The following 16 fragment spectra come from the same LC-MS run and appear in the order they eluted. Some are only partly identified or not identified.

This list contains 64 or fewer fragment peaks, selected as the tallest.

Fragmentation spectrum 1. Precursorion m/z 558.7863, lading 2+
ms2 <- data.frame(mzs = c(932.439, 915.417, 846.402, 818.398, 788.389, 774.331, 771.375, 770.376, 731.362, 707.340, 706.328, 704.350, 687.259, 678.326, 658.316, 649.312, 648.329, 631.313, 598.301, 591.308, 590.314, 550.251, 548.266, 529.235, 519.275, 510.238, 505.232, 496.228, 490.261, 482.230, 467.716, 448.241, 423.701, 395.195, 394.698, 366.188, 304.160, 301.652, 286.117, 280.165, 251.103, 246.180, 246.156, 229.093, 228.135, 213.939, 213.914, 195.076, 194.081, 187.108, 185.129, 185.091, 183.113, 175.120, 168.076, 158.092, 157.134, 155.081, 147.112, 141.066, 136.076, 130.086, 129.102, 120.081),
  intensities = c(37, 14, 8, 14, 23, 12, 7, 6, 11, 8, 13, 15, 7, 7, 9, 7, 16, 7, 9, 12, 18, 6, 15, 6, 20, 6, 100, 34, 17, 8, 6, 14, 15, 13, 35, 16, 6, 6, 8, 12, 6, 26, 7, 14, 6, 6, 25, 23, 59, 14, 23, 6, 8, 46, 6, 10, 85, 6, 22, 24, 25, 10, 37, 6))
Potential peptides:
* AINNNAASDVK [99%]
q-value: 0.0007
Ion assignments: 157.13 (a2), 932.44 (y9), 129.10 (y1-18), 246.18 (y2), 185.13 (b2), 147.11 (y1), 519.28 (y5), 590.31 (y6), 704.35 (y7), 915.42 (y9-17), 818.40 (y8), 448.24 (y4), 130.09 (y1-17)

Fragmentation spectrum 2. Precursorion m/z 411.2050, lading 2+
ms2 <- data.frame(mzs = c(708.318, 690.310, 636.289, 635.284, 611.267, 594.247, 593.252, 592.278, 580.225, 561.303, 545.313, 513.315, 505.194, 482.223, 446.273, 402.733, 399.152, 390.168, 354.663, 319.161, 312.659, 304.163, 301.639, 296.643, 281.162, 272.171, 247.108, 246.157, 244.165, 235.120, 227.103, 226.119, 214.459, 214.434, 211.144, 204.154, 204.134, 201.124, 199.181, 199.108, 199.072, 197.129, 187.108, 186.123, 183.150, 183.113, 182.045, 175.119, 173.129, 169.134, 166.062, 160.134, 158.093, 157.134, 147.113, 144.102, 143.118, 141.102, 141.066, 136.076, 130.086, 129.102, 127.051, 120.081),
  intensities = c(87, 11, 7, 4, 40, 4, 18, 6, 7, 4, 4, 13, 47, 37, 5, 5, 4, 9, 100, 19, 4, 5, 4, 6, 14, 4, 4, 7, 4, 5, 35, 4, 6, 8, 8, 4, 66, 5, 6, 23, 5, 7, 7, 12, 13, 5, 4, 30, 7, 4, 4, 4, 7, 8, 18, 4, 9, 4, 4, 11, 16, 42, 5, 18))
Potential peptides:
* IPEYDGK [99%]
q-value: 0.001
Ion assignments: 354.66 (y6^2+), 708.32 (y6), 204.13 (y2), 505.19 (PEYD internal), 129.10 (y1-18), 611.27 (y5), 482.22 (y4), 227.10 (PE internal), 199.11 (PE-28 internal), 319.16 (y3), 593.25 (y5-18), 147.11 (y1), 130.09 (y1-17), 183.15 (a2), 186.12 (y2-18), 690.31 (y6-18), 136.08 (immonium Y), 390.17 (PEY internal), 211.14 (b2), 187.11 (y2-17)

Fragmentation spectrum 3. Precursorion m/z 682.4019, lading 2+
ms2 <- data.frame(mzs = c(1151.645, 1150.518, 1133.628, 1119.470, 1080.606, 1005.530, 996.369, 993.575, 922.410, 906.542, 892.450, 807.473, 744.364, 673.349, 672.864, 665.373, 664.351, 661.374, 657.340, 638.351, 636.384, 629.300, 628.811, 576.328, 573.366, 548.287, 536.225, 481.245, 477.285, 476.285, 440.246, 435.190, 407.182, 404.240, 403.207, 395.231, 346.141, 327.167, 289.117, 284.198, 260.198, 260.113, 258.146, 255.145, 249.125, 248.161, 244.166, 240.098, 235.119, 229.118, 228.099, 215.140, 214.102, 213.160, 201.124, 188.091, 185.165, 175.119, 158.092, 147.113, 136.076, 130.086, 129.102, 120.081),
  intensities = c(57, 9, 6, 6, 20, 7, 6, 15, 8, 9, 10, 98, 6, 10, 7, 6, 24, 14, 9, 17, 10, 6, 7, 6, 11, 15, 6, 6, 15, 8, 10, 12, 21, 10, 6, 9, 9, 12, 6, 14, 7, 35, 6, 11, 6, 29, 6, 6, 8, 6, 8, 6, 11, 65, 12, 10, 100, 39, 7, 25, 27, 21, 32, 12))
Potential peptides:
* IVASSVPHAEILK [99%]
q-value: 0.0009
Ion assignments: 185.17 (a2), 807.47 (y7), 213.16 (b2), 1151.65 (y11), 129.10 (y1-18), 147.11 (y1), 130.09 (y1-17), 1080.61 (y10), 548.29 (PHAEI internal), 993.58 (y9), 284.20 (b3), 573.37 (y5), 404.24 (y7^2+), 906.54 (y8), 395.23 (y7-18^2+), 235.12 (PH internal), 260.20 (y2), 1133.63 (y11-18), 576.33 (y11^2+), 258.15 (VAS internal)

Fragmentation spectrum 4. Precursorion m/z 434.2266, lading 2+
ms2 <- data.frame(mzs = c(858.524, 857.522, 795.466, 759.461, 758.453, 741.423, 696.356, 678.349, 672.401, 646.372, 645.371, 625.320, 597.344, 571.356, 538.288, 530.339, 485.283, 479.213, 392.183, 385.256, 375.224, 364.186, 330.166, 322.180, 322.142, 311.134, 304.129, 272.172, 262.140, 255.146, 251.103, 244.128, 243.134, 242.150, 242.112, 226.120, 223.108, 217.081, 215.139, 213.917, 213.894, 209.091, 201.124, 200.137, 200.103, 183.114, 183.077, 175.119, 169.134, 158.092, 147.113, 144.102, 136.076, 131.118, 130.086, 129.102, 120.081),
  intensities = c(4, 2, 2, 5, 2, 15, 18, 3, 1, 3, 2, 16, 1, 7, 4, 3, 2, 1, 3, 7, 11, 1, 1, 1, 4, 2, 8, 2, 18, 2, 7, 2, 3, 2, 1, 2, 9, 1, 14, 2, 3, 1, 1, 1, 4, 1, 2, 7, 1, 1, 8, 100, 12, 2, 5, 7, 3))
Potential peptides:
* LTDYLDK [70%]
Ion assignments: 262.14 (y2), 215.14 (b2), 136.08 (immonium Y), 375.22 (y3), 147.11 (y1), 129.10 (y1-18), 130.09 (y1-17), 538.29 (y4), 392.18 (DYL internal), 244.13 (y2-18), 330.17 (b3)

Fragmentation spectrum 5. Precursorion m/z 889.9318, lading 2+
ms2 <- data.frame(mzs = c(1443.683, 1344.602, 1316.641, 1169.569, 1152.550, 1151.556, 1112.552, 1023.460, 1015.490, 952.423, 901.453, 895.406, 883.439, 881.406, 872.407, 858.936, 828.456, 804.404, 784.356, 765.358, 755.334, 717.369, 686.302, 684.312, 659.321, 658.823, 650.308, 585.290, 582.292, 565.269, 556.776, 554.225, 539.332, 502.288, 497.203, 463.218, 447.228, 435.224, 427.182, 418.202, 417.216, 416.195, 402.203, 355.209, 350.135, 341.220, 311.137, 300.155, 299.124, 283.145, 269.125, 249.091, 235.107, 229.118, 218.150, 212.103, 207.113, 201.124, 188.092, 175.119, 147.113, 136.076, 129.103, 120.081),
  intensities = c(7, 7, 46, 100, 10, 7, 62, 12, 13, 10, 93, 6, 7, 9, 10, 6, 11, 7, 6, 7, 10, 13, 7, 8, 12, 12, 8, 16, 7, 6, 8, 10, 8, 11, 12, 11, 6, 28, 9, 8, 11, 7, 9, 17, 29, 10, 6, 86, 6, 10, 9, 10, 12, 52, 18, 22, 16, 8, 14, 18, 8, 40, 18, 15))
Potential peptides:
* IDAYFGPNPSSQFHAK [99%]
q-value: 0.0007
Ion assignments: 1169.57 (y11), 901.45 (y8), 300.16 (b3), 1112.55 (y10), 229.12 (b2), 1316.64 (y12), 136.08 (immonium Y), 350.14 (DAY internal), 435.22 (a4), 212.10 (PN internal), 129.10 (y1-18), 218.15 (y2), 355.21 (y3), 585.29 (y11^2+), 207.11 (AY-28 internal), 120.08 (immonium F), 717.37 (y6), 1015.49 (y9), 659.32 (y12^2+ iso1), 497.20 (DAYF internal), 235.11 (AY internal), 658.82 (y12^2+), 463.22 (b4), 283.15 (YF-28 internal), 1152.55 (y11-17), 269.13 (GPN internal), 147.11 (y1), 650.31 (y12-17^2+), 201.12 (a2), 556.78 (y10^2+), 684.31 (PSSQFH internal), 416.20 (FGPN internal), 1151.56 (y11-18), 883.44 (y8-18), 804.40 (y7), 311.14 (YF internal)

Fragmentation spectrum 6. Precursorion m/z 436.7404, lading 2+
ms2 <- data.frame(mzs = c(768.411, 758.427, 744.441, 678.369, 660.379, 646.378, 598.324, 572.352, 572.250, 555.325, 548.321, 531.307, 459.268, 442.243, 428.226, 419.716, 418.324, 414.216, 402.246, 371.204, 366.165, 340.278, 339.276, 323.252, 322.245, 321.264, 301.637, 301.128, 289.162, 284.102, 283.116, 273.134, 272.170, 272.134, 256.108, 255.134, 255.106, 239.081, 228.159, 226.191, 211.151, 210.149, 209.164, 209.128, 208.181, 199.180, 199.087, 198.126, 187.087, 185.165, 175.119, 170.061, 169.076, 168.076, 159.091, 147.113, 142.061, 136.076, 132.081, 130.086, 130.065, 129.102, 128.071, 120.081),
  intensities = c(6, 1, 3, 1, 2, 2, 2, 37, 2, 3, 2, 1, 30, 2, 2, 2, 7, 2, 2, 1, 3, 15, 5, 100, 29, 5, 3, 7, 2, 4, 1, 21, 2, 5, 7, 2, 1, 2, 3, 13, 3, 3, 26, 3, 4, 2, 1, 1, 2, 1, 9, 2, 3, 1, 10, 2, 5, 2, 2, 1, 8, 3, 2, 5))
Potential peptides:
* NWLGLNR [99%]
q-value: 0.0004
Ion assignments: 572.35 (y5), 459.27 (y4), 273.13 (a2), 159.09 (immonium W), 175.12 (y1), 301.13 (b2), 272.13 (y2-17), 284.10 (b2-17), 555.33 (y5-17), 442.24 (y4-17), 289.16 (y2), 414.22 (b3), 428.23 (parent-17^2+), 402.25 (y3), 283.12 (b2-18), 758.43 (y6), 371.20 (y6-17^2+)

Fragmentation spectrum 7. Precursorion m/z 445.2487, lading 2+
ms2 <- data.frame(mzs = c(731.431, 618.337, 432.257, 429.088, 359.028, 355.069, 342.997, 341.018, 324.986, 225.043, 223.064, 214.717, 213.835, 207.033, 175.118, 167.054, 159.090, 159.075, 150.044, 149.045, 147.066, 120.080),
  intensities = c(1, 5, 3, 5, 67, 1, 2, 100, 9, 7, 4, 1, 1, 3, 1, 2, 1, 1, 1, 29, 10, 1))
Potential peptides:
* TGLWSGLR [85%]
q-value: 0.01
Ion assignments: 618.34 (y5), 432.26 (y4), 159.09 (immonium W), 731.43 (y6), 159.08 (b2), 175.12 (y1)

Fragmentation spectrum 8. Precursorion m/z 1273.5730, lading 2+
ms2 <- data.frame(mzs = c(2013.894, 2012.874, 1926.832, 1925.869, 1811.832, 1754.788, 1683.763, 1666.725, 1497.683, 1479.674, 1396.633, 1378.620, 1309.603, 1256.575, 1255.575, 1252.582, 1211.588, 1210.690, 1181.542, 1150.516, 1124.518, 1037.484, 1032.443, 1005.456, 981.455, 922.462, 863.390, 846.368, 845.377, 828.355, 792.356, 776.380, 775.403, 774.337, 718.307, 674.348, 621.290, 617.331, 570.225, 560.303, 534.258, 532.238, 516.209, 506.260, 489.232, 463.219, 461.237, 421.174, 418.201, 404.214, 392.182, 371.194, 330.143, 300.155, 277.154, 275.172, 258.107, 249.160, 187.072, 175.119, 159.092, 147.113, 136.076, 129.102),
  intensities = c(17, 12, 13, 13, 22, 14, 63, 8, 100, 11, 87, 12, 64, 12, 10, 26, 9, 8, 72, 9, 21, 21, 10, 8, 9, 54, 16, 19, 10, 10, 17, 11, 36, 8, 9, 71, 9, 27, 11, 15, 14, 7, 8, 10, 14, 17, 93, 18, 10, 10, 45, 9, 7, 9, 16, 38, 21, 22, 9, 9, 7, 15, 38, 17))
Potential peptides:
* YLDAASNGAWTSGAGSDFTGGVGEGAK [99%]
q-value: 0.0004
Ion assignments: 1497.68 (y17), 461.24 (y5), 1396.63 (y16), 1181.54 (y13), 674.35 (y8), 1309.60 (y15), 1683.76 (y18), 922.46 (y10), 392.18 (b3), 275.17 (y3), 136.08 (immonium Y), 775.40 (y9), 617.33 (y7), 1252.58 (y14), 249.16 (a2), 1811.83 (y20), 1037.48 (y11), 1124.52 (y12), 258.11 (DAA internal), 846.37 (b9-17), 421.17 (DFTG internal), 463.22 (b4), 129.10 (y1-18), 2013.89 (y22 iso1), 792.36 (b8), 277.15 (b2), 863.39 (b9), 560.30 (y6), 147.11 (y1), 1754.79 (y19), 534.26 (b5), 1925.87 (y21), 1378.62 (y16-18), 2012.87 (y22), 1479.67 (y17-18), 1032.44 (b10-17), 506.26 (a5), 845.38 (b9-18), 404.21 (y4), 187.07 (DA internal), 300.16 (LDA internal), 1150.52 (b11), 718.31 (b7-17), 621.29 (b6), 371.19 (LDAA internal), 1666.73 (y18-17), 774.34 (b8-18), 159.09 (immonium W), 330.14 (ASNG internal)

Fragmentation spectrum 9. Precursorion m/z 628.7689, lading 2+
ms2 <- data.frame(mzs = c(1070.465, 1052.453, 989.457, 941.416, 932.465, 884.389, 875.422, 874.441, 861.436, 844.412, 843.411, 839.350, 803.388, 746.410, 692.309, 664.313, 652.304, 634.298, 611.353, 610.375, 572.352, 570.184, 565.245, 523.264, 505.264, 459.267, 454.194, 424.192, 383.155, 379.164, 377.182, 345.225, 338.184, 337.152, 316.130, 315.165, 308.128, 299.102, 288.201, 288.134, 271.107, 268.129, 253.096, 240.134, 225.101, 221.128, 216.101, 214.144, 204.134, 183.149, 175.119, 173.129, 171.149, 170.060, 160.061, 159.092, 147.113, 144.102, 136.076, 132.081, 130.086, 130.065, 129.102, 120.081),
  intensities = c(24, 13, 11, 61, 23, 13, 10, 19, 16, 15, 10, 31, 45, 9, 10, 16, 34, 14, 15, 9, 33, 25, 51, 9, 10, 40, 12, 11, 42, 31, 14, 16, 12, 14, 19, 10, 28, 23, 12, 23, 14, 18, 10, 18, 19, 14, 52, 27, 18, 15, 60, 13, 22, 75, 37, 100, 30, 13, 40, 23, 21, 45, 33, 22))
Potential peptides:
* WEGGYVWAC[+58.0055]K [90%]
Ion assignments: 159.09 (immonium W), 941.42 (y8), 565.25 (y4), 136.08 (immonium Y), 129.10 (y1-18), 379.16 (y3), 147.11 (y1), 308.13 (y2), 1070.47 (y9), 288.13 (a2), 130.09 (y1-17), 316.13 (b2), 664.31 (y5), 377.18 (GGYV internal), 884.39 (y7), 1052.45 (y9-18), 692.31 (b6)

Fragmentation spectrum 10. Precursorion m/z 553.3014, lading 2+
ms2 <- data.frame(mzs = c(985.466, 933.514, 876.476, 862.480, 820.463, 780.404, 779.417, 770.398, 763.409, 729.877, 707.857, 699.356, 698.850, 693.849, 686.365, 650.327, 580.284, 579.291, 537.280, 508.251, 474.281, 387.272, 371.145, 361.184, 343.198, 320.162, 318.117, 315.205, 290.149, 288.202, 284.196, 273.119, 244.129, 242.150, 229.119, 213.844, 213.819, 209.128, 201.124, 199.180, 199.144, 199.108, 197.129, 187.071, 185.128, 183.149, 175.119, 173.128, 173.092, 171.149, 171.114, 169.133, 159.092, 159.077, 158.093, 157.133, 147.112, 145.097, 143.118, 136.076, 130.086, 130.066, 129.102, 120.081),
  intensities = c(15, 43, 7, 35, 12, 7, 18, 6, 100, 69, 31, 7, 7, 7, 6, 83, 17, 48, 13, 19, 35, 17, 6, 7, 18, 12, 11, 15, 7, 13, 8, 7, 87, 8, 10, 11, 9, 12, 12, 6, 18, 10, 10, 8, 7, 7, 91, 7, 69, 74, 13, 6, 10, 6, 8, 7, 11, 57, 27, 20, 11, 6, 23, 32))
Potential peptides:
* TAAVLAAFADR [99%]
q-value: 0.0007
Ion assignments: 763.41 (y7), 175.12 (y1), 244.13 (b3), 650.33 (y6), 173.09 (b2), 145.10 (a2), 579.29 (y5), 933.51 (y9), 862.48 (y8), 120.08 (immonium F), 143.12 (AV-28 internal), 508.25 (y4), 343.20 (b4), 315.21 (a4), 171.11 (AV internal), 158.09 (y1-17), 284.20 (AVL internal), 187.07 (AD internal), 242.15 (AAV internal), 290.15 (y2), 361.18 (y3), 157.13 (LA-28 internal), 273.12 (y2-17), 185.13 (LA internal), 159.08 (AD-28 internal)

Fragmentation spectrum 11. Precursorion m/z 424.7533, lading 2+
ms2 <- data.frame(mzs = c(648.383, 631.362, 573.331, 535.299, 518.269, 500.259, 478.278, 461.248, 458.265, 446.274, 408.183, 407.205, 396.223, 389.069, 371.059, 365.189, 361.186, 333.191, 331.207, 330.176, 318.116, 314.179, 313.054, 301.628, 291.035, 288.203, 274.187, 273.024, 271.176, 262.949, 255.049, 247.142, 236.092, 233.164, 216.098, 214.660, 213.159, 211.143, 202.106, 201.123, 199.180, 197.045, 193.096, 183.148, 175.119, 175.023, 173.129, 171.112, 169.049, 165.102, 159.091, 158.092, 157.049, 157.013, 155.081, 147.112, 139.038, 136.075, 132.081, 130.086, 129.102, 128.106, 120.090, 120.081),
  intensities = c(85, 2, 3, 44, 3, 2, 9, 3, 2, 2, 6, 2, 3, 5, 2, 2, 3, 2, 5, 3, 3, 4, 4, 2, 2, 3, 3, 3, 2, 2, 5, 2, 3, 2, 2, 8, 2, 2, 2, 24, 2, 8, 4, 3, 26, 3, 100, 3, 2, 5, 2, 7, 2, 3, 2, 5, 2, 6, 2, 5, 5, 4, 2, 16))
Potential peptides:
* SILGFGVR [95%]
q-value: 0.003
Ion assignments: 173.13 (a2), 648.38 (y6), 535.30 (y5), 175.12 (y1), 201.12 (b2), 120.08 (immonium F), 478.28 (y4), 158.09 (y1-17), 331.21 (y3), 314.18 (y3-17), 274.19 (y2), 171.11 (LG internal), 361.19 (GFGV internal), 461.25 (y4-17), 518.27 (y5-17), 631.36 (y6-17)

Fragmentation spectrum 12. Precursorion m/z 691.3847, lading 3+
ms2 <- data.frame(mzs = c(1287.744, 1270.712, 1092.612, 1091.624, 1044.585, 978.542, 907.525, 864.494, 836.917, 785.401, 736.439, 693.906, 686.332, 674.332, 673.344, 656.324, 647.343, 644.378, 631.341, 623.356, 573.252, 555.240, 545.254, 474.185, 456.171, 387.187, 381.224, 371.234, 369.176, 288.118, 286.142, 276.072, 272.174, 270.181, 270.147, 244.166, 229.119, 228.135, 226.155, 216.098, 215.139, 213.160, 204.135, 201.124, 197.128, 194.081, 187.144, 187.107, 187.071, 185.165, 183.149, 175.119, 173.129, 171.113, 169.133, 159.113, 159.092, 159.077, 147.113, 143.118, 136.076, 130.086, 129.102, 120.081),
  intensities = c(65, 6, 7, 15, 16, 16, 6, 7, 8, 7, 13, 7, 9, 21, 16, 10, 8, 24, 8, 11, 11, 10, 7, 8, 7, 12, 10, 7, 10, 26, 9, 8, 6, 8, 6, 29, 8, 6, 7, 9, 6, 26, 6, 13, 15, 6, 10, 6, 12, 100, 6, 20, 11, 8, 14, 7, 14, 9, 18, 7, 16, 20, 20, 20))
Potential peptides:
* VIGETGEVPVLNQIELHPK [99%]
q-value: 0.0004
Ion assignments: 185.17 (a2), 1287.74 (y11), 244.17 (y2), 213.16 (b2), 288.12 (GET internal), 644.38 (y11^2+), 130.09 (y1-17), 129.10 (y1-18), 147.11 (y1), 978.54 (y8), 1091.62 (y9), 197.13 (VP internal), 169.13 (VP-28 internal), 736.44 (y6), 201.12 (EV-28 internal), 387.19 (TGEV internal), 187.07 (GE internal), 623.36 (y5), 381.22 (y3), 686.33 (b7), 286.14 (GEV internal), 159.08 (TG internal), 270.18 (b3), 229.12 (EV internal), 171.11 (IG internal), 226.16 (y2-18), 864.49 (y7), 785.40 (b8), 143.12 (IG-28 internal), 693.91 (y12^2+), 228.14 (LN internal), 1270.71 (y11-17)

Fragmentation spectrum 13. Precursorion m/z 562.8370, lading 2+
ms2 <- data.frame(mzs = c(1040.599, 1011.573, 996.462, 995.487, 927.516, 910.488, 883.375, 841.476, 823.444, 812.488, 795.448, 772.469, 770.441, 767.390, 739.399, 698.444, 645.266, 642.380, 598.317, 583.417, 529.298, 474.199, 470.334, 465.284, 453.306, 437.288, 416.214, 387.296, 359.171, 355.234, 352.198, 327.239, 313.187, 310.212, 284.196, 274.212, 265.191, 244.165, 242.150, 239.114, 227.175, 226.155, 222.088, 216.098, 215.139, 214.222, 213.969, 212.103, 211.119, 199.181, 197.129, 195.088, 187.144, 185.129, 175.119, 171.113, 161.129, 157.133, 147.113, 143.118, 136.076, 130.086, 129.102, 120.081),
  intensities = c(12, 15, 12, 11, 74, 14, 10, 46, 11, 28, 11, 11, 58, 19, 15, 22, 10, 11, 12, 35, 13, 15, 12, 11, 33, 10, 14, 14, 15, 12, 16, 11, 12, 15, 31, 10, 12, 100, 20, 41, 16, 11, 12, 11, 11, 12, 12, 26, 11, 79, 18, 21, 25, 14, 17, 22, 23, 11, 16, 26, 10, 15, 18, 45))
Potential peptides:
* LGLAGALLGDPK [99%]
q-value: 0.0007
Ion assignments: 244.17 (y2), 770.44 (y8), 841.48 (y9), 284.20 (b3), 143.12 (a2), 171.11 (b2), 242.15 (GLA internal), 129.10 (y1-18), 147.11 (y1), 1011.57 (y11), 130.09 (y1-17), 416.21 (y4), 529.30 (y5), 355.23 (b4), 313.19 (LAGA internal), 465.28 (b6-18), 327.24 (a4), 642.38 (y6), 226.16 (y2-18)

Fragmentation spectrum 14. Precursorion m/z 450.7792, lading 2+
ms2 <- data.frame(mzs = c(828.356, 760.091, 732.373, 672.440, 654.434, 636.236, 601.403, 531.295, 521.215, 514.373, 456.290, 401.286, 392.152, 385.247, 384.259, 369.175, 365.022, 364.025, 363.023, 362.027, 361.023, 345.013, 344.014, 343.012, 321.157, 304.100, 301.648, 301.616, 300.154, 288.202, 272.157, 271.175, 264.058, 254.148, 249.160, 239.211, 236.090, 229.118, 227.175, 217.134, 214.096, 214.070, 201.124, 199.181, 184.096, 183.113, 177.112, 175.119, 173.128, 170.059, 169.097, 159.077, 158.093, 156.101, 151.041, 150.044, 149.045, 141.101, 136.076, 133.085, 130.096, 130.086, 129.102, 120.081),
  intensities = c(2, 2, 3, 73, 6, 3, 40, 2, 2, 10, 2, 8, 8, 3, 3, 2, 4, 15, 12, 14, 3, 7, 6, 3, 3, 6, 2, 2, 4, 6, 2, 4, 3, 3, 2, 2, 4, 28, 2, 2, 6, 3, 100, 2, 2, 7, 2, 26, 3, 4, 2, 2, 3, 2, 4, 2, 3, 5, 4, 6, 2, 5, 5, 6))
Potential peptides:
* DLASLLIR [95%]
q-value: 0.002
Ion assignments: 201.12 (a2), 672.44 (y6), 601.40 (y5), 229.12 (b2), 175.12 (y1), 514.37 (y4), 401.29 (y3), 654.43 (y6-18), 288.20 (y2), 300.15 (b3), 271.18 (y2-17), 384.26 (y3-17), 385.25 (LASL internal), 158.09 (y1-17), 227.18 (LL internal), 159.08 (AS internal), 369.18 (b4-18), 272.16 (a3), 199.18 (LL-28 internal)

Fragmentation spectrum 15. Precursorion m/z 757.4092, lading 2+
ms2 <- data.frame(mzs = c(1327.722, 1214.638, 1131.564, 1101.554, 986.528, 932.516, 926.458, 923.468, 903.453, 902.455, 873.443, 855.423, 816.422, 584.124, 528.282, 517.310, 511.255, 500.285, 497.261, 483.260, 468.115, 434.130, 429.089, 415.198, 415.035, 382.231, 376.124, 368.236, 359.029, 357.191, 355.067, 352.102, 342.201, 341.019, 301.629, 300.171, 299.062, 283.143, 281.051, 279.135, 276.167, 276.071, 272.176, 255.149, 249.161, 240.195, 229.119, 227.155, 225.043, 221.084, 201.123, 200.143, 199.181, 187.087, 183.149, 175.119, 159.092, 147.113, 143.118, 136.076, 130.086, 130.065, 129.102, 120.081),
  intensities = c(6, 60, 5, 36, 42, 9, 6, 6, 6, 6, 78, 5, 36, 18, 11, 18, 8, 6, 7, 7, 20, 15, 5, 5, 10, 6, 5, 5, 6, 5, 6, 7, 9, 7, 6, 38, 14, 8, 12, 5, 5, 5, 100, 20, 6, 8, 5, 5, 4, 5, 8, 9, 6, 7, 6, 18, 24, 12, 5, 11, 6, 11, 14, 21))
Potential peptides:
* WILDLGPSDQLTR [90%]
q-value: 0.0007
Ion assignments: 272.18 (a2), 873.44 (y8), 1214.64 (y11), 986.53 (y9), 300.17 (b2), 816.42 (y7), 1101.55 (y10), 159.09 (immonium W), 175.12 (y1), 517.31 (y4), 528.28 (b4), 342.20 (ILD internal), 201.12 (LD-28 internal), 1327.72 (y12), 500.29 (y4-17), 229.12 (LD internal), 276.17 (y2)

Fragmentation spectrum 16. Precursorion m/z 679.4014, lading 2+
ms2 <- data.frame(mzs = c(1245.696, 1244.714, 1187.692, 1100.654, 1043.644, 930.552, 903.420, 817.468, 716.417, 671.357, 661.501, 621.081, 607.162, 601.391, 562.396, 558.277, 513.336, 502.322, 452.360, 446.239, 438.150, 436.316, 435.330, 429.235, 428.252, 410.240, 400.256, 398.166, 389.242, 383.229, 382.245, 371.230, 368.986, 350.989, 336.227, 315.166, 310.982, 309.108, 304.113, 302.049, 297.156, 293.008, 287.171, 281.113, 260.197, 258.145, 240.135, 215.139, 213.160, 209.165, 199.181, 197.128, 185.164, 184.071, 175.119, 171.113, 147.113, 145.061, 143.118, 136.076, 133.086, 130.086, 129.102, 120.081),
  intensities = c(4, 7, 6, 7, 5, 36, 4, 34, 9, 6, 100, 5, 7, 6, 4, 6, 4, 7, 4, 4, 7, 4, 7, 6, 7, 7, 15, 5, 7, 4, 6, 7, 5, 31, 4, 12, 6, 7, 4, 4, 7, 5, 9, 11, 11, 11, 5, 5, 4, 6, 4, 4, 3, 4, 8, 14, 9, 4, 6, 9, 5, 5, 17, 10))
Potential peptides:
* LGSGLLTDVIEIK [99%]
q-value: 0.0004
Ion assignments: 930.55 (y8), 817.47 (y7), 129.10 (y1-18), 400.26 (a5), 171.11 (b2), 315.17 (b4), 260.20 (y2), 258.15 (b3), 147.11 (y1), 287.17 (a4), 716.42 (y6), 371.23 (y3-18), 428.25 (b5), 389.24 (y3), 1244.71 (y12), 410.24 (b5-18), 1100.65 (y10), 297.16 (b4-18), 502.32 (y4), 143.12 (a2), 429.24 (LTDV internal), 1187.69 (y11), 601.39 (y5), 240.14 (b3-18), 1043.64 (y9), 130.09 (y1-17)

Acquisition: Digestion was done with trypsin. Spectra were recorded on Q Exactive HF using HCD fragmentation.